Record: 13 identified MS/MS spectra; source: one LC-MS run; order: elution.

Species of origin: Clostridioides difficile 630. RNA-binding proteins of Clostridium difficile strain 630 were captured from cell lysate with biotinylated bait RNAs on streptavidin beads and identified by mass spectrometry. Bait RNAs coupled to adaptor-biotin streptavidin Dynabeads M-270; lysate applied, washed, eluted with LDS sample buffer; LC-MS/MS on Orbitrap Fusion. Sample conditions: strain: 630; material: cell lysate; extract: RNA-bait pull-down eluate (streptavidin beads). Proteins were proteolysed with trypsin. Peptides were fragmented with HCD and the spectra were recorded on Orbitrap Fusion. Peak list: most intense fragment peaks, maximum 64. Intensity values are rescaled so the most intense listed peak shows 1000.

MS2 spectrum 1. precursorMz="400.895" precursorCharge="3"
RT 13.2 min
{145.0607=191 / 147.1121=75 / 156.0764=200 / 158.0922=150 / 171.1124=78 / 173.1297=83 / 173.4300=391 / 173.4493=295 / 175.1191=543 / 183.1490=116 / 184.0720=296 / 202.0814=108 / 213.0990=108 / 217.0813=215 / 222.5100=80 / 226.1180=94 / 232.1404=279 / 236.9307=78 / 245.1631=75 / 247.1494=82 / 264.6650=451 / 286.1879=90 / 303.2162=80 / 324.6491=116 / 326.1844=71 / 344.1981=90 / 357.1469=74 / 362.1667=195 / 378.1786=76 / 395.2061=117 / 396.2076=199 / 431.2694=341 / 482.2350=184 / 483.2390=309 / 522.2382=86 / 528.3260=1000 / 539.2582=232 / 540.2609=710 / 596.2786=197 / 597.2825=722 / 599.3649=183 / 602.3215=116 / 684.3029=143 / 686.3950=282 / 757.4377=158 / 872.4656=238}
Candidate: KVTDASAPQKR
Probability correct: 99%
Calculated monoisotopic mass: 1199.6622 Da; Bonds covered: 8 of 10; Organism: Clostridioides difficile
Explained peaks: 175.1191 is y1 +R | 303.2162 is y2 +K | 431.2694 is y3 +Q | 528.3260 is y4 +P | 264.6650 is y4 2+ | 599.3649 is y5 +A | 686.3950 is y6 +S | 757.4377 is y7 +A | 872.4656 is y8 +D | 602.3215 is b6 | 158.0922 is y1-NH3 | 286.1879 is y2-NH3

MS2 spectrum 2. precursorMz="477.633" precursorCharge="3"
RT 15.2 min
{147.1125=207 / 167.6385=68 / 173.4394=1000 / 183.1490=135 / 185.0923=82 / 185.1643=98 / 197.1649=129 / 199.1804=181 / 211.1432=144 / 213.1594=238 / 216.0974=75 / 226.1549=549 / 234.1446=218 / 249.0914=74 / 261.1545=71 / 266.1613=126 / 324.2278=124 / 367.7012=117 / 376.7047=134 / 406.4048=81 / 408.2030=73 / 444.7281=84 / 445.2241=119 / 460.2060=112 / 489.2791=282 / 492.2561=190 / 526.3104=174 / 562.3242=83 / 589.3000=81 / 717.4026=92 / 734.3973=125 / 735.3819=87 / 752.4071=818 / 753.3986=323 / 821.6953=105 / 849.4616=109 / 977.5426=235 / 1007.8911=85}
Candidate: KVLLPKPEHKNK
Probability correct: 90%
Calculated monoisotopic mass: 1429.8769 Da; Bonds covered: 5 of 11; Organism: Clostridioides difficile
Explained peaks: 147.1125 is y1 +K | 261.1545 is y2 +N | 526.3104 is y4 +HK | 752.4071 is y6 +PE | 376.7047 is y6 2+ | 977.5426 is y8 +PK | 489.2791 is y8 2+ | 734.3973 is y6-H2O | 735.3819 is y6-NH3 | 367.7012 is y6-H2O 2+ | 211.1432 is b2-NH3 | 324.2278 is b3-NH3 | 492.2561 is internal KPEH | 717.4026 is internal PKPEHK

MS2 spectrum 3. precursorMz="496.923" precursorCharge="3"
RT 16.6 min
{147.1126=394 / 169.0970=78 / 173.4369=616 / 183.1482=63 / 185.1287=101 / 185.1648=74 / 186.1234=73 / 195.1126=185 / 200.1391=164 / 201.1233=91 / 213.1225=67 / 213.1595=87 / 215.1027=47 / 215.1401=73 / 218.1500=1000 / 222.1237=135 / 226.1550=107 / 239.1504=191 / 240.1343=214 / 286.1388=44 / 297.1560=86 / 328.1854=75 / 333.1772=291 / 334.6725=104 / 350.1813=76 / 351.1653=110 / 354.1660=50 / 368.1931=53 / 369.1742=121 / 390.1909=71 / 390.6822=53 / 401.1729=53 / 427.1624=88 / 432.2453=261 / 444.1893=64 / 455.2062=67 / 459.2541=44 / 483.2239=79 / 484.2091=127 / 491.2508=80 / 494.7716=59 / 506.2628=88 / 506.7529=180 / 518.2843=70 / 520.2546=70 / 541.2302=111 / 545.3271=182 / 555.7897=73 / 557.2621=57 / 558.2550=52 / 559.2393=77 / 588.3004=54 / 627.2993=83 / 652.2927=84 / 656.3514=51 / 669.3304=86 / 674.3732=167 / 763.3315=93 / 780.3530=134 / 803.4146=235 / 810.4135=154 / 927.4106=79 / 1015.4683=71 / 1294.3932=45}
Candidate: QKEDGKEEIVDAK
Probability correct: 99%
Calculated monoisotopic mass: 1487.7468 Da; Bonds covered: 9 of 12; Organism: Clostridioides difficile
Explained peaks: 147.1126 is y1 +K | 218.1500 is y2 +A | 333.1772 is y3 +D | 432.2453 is y4 +V | 545.3271 is y5 +I | 674.3732 is y6 +E | 803.4146 is y7 +E | 494.7716 is y9 2+ +GK | 558.2550 is b5 | 200.1391 is y2-H2O | 201.1233 is y2-NH3 | 239.1504 is b2-H2O | 240.1343 is b2-NH3 | 368.1931 is b3-H2O | 369.1742 is b3-NH3 | 483.2239 is b4-H2O | 484.2091 is b4-NH3 | 541.2302 is b5-NH3 | 334.6725 is b6-H2O 2+ | 927.4106 is b8-NH3 | 520.2546 is b9-H2O 2+ | 627.2993 is b11-H2O 2+ | 491.2508 is precursor-NH3 3+ | 185.1648 is internal IV-CO | 186.1234 is internal GK | 213.1595 is internal IV | 215.1027 is internal VD | 286.1388 is internal VDA | 328.1854 is internal IVD

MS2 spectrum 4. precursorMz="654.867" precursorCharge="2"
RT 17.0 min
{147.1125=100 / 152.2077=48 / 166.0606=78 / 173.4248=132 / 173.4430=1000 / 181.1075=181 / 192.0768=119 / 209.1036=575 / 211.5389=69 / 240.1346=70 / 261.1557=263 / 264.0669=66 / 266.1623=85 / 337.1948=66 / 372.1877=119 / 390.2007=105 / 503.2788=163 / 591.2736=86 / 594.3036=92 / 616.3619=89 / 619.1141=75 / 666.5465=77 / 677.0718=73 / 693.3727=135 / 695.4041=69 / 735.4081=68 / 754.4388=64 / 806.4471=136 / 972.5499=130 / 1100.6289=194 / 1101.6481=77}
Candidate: AHKEQVIIENK
Probability correct: 99%
Calculated monoisotopic mass: 1307.7197 Da; Bonds covered: 8 of 10
Explained peaks: 147.1125 is y1 +K | 261.1557 is y2 +N | 390.2007 is y3 +E | 503.2788 is y4 +I | 616.3619 is y5 +I | 972.5499 is y8 +EQV | 1100.6289 is y9 +K | 209.1036 is b2 +AH | 337.1948 is b3 +K | 594.3036 is b5 +EQ | 693.3727 is b6 +V | 806.4471 is b7 +I | 372.1877 is y3-H2O | 181.1075 is a2 | 266.1623 is internal HK

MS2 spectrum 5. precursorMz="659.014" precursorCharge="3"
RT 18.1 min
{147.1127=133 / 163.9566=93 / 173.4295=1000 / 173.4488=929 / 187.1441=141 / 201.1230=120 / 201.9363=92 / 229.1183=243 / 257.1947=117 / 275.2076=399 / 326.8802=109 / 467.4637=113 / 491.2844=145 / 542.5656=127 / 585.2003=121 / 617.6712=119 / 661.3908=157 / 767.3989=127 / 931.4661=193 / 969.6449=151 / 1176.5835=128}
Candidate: IDTLNKNHYNTAVTDKK
Probability correct: 90%
Calculated monoisotopic mass: 1974.0171 Da; Bonds covered: 7 of 16; Organism: Clostridioides difficile
Explained peaks: 147.1127 is y1 +K | 275.2076 is y2 +K | 491.2844 is y4 +TD | 661.3908 is y6 +AV | 1176.5835 is y10 | 931.4661 is y16 2+ | 229.1183 is b2 +ID | 257.1947 is y2-H2O | 201.1230 is a2

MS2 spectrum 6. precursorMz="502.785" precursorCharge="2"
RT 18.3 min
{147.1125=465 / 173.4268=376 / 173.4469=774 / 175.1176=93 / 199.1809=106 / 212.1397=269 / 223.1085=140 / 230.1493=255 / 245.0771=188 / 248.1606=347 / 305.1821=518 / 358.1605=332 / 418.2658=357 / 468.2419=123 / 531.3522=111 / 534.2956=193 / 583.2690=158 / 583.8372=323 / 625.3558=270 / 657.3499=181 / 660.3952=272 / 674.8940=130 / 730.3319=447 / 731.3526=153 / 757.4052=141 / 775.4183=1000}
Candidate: TKDEIIGTK
Probability correct: 99%
Calculated monoisotopic mass: 1003.5550 Da; Bonds covered: 7 of 8; Organism: Clostridioides difficile
Explained peaks: 147.1125 is y1 +K | 248.1606 is y2 +T | 305.1821 is y3 +G | 418.2658 is y4 +I | 531.3522 is y5 +I | 660.3952 is y6 +E | 775.4183 is y7 +D | 230.1493 is b2 +TK | 757.4052 is b7 | 212.1397 is b2-H2O | 245.0771 is internal DE | 358.1605 is internal DEI

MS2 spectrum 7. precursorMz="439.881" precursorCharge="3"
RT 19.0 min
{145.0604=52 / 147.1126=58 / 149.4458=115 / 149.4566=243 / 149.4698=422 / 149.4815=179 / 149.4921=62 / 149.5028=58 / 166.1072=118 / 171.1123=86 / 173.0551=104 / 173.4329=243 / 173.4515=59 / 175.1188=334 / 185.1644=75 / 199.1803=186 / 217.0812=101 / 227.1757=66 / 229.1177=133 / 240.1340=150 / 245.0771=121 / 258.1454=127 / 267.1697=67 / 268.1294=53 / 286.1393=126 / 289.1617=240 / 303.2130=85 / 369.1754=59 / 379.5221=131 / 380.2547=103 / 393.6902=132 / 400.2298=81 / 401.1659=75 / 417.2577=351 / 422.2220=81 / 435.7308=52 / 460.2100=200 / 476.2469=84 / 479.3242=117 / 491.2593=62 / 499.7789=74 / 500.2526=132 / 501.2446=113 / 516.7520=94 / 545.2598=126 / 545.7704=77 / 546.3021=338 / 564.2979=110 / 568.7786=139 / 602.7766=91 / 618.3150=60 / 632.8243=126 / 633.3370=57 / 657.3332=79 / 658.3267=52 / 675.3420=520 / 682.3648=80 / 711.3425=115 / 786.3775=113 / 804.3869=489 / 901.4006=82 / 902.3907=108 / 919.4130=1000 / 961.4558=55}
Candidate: LDGLDEEENKR
Probability correct: 99%
Calculated monoisotopic mass: 1316.6208 Da; Bonds covered: 10 of 10; Organism: Clostridioides difficile
Explained peaks: 175.1188 is y1 +R | 303.2130 is y2 +K | 417.2577 is y3 +N | 546.3021 is y4 +E | 675.3420 is y5 +E | 804.3869 is y6 +E | 919.4130 is y7 +D | 460.2100 is y7 2+ | 516.7520 is y8 2+ +L | 545.2598 is y9 2+ +G | 602.7766 is y10 2+ +D | 229.1177 is b2 +LD | 286.1393 is b3 +G | 400.2298 is y3-NH3 | 657.3332 is y5-H2O | 786.3775 is y6-H2O | 393.6902 is y6-H2O 2+ | 901.4006 is y7-H2O | 902.3907 is y7-NH3 | 268.1294 is b3-H2O | 258.1454 is a3 | 145.0604 is internal DG-CO | 171.1123 is internal GL | 173.0551 is internal DG | 217.0812 is internal DE-CO | 245.0771 is internal DE | 401.1659 is internal DGLD

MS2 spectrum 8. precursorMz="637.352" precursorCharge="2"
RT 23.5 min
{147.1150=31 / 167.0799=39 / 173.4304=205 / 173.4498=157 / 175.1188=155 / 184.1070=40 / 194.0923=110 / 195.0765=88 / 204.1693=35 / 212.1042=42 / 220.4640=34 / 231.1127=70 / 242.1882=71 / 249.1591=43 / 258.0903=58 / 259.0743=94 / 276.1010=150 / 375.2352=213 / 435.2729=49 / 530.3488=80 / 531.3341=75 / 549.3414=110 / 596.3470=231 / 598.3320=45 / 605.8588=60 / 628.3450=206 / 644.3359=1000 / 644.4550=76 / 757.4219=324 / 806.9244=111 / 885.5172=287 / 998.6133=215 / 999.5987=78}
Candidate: QM[Oxidation]IKLPGDTVR
Probability correct: 99%
Calculated monoisotopic mass: 1272.6860 Da; Bonds covered: 6 of 10; Organism: Clostridioides difficile
Explained peaks: 175.1188 is y1 +R | 375.2352 is y3 +TV | 644.3359 is y6 +PGD | 757.4219 is y7 +L | 885.5172 is y8 +K | 276.1010 is b2 +QM[Oxidation] | 212.1042 is b2-CH4SO | 258.0903 is b2-H2O | 259.0743 is b2-NH3 | 628.3450 is precursor-H2O 2+ | 242.1882 is internal IK

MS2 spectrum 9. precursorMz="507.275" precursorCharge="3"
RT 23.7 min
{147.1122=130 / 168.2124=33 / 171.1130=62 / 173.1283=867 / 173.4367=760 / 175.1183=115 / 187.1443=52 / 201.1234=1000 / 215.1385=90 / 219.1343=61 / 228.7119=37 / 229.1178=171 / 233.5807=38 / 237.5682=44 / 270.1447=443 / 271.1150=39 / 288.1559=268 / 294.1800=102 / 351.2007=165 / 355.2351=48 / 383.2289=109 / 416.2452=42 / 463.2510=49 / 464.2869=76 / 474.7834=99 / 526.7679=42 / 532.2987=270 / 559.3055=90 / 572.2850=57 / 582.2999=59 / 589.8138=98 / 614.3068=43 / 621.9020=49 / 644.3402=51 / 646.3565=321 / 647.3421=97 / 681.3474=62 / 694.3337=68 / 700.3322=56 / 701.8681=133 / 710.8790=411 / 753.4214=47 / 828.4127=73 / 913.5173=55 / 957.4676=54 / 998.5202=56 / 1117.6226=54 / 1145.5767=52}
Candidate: VELDDRAEKIGFK
Probability correct: 99%
Calculated monoisotopic mass: 1518.8042 Da; Bonds covered: 9 of 12; Organism: Clostridioides difficile
Explained peaks: 147.1122 is y1 +K | 294.1800 is y2 +F | 351.2007 is y3 +G | 464.2869 is y4 +I | 474.7834 is y8 2+ | 532.2987 is y9 2+ +D | 589.8138 is y10 2+ +D | 646.3565 is y11 2+ +L | 710.8790 is y12 2+ +E | 229.1178 is b2 +VE | 701.8681 is y12-H2O 2+ | 201.1234 is a2 | 171.1130 is internal IG

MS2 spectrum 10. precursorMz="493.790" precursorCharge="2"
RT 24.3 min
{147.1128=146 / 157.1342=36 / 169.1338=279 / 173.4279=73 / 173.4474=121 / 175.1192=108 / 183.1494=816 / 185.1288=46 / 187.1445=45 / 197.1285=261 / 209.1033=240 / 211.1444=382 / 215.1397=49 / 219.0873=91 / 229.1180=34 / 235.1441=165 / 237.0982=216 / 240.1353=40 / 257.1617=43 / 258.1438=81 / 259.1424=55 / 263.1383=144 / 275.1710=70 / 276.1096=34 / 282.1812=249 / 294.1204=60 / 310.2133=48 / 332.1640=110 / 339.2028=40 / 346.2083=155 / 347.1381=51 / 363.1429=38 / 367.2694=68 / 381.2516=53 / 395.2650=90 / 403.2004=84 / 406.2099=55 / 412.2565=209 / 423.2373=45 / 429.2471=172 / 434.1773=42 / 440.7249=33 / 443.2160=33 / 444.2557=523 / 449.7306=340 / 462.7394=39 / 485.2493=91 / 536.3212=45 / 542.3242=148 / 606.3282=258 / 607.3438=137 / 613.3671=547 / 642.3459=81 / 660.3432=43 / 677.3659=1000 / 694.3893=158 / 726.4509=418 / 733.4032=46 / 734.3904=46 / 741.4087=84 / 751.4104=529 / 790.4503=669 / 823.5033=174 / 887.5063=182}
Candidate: VPLAIM[Oxidation]AQK
Probability correct: 99%
Calculated monoisotopic mass: 985.5630 Da; Bonds covered: 7 of 8; Organism: Clostridioides difficile
Explained peaks: 147.1128 is y1 +K | 275.1710 is y2 +Q | 346.2083 is y3 +A | 606.3282 is y5 +IM[Oxidation] | 677.3659 is y6 +A | 790.4503 is y7 +L | 887.5063 is y8 +P | 444.2557 is y8 2+ | 197.1285 is b2 +VP | 310.2133 is b3 +L | 381.2516 is b4 +A | 257.1617 is y2-H2O | 258.1438 is y2-NH3 | 429.2471 is y4-CH4SO | 613.3671 is y6-CH4SO | 660.3432 is y6-NH3 | 726.4509 is y7-CH4SO | 823.5033 is y8-CH4SO | 412.2565 is y8-CH4SO 2+ | 169.1338 is a2 | 282.1812 is internal PLA | 332.1640 is internal AIM[Oxidation] | 347.1381 is internal M[Oxidation]AQ | 395.2650 is internal PLAI | 403.2004 is internal AIM[Oxidation]A

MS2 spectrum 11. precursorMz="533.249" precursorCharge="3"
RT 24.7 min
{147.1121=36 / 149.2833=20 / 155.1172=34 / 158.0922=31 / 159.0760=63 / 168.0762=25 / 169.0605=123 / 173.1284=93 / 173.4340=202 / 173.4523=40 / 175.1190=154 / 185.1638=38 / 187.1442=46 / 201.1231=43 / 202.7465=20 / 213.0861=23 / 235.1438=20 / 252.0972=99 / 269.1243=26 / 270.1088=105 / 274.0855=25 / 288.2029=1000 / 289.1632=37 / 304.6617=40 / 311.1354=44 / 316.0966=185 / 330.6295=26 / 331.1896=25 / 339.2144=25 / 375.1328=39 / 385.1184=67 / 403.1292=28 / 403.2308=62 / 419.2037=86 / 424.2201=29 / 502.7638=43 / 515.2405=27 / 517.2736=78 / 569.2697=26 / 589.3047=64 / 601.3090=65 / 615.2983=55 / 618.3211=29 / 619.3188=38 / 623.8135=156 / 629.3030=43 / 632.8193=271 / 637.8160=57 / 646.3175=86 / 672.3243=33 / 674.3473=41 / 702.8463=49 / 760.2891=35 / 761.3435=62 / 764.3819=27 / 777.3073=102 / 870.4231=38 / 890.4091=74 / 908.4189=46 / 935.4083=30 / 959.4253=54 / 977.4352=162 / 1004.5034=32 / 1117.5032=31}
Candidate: EGM[Oxidation]SIRFDENDIR
Probability correct: 99%
Calculated monoisotopic mass: 1596.7202 Da; Bonds covered: 9 of 12; Organism: Clostridioides difficile
Explained peaks: 175.1190 is y1 +R | 288.2029 is y2 +I | 403.2308 is y3 +D | 517.2736 is y4 +N | 646.3175 is y5 +E | 761.3435 is y6 +D | 908.4189 is y7 +F | 589.3047 is y9 2+ +IR | 632.8193 is y10 2+ +S | 419.2037 is b7 2+ | 158.0922 is y1-NH3 | 890.4091 is y7-H2O | 623.8135 is y10-H2O 2+ | 169.0605 is b2-H2O | 270.1088 is b3-CH4SO | 316.0966 is b3-H2O | 403.1292 is b4-H2O | 159.0760 is a2 | 173.1284 is internal SI-CO | 201.1231 is internal SI

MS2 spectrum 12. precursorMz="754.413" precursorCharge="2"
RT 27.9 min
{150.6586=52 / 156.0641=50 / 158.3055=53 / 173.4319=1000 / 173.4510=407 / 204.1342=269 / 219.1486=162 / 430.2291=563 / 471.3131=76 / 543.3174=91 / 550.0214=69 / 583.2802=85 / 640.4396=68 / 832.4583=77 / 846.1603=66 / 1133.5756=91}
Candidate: VFKLNAYEIPEGK
Probability correct: 90%
Calculated monoisotopic mass: 1506.8082 Da; Bonds covered: 4 of 12; Organism: Clostridioides difficile
Explained peaks: 204.1342 is y2 +GK | 430.2291 is y4 +PE | 543.3174 is y5 +I | 1133.5756 is y10 | 219.1486 is a2

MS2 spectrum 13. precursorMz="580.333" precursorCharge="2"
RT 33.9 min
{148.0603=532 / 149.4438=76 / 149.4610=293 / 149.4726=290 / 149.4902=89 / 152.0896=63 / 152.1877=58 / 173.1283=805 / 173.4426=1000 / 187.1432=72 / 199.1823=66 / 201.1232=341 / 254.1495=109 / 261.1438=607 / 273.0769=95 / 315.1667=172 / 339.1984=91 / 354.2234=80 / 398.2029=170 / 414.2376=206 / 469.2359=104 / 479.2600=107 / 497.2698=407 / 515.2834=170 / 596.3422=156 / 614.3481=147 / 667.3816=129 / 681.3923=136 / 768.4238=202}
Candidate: TVASGVVATIIE
Probability correct: 90%
Calculated monoisotopic mass: 1158.6496 Da; Bonds covered: 5 of 11; Organism: Clostridioides difficile
Explained peaks: 148.0603 is y1 +E | 261.1438 is y2 +I | 201.1232 is b2 +TV | 515.2834 is b6 | 614.3481 is b7 +V | 254.1495 is b3-H2O | 398.2029 is b5-H2O | 497.2698 is b6-H2O | 596.3422 is b7-H2O | 667.3816 is b8-H2O | 768.4238 is b9-H2O | 173.1283 is a2 | 315.1667 is internal VASG